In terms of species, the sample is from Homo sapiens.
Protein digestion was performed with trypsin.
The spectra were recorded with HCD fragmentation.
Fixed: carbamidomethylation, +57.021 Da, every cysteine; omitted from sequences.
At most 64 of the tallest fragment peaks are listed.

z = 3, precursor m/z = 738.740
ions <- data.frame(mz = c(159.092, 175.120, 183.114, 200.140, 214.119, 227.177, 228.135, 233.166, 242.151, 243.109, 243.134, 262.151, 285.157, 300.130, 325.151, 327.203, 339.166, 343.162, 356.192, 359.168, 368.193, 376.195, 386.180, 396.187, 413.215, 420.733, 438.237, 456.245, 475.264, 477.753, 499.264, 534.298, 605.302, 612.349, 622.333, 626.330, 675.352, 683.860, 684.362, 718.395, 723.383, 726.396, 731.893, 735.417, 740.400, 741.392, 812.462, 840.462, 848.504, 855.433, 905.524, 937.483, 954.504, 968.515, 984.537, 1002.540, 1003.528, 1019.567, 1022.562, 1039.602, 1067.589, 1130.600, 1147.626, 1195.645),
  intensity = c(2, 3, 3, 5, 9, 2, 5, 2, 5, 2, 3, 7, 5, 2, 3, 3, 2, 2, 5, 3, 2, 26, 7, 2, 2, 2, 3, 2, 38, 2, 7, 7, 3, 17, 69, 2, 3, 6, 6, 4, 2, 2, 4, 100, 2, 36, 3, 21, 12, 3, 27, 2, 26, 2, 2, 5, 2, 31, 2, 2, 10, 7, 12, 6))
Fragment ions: 175.120: y1, 262.151: y2, 376.195: y3, 475.264: y4, 622.333: y5, 735.417: y6, 848.504: y7, 905.524: y8, 1019.567: y9, 1147.626: y10, 386.180: b4, 499.264: b5, 612.349: b6, 741.392: b7, 840.462: b8, 420.733: b8^2+, 954.504: b9, 477.753: b9^2+, 1067.589: b10, 534.298: b10^2+, 1195.645: b11, 683.860: b13^2+, 740.400: b14^2+, 359.168: y3-17, 605.302: y5-17, 718.395: y6-17, 1002.540: y9-17, 1130.600: y10-17, 723.383: b7-18, 937.483: b9-17, 675.352: b13-17^2+, 731.893: b14-17^2+, 968.515: b18-17^2+, 812.462: a8, 200.140: int(NL-28), 214.119: int(VN), 227.177: int(LL), 228.135: int(NL), 242.151: int(LQ), 243.109: int(QN), 243.134: int(LE), 285.157: int(NGI), 300.130: int(QNG), 325.151: int(EVN-18), 327.203: int(VNL), 343.162: int(EVN), 356.192: int(NLQ), 413.215: int(LQNG), 456.245: int(LEVN), 684.362: b13^2+ 13C
Peptide candidates:
1. GRGDLLEVNLQNGILFVNSR (almost certain)
PTMs: none; Elemental formula: C96H160N30O30; Theoretical neutral mass: 2213.1917 Da; Matched intensity: 94%; Measured neutral mass: 2213.198 Da; Residues the ladder does not order: G1-D4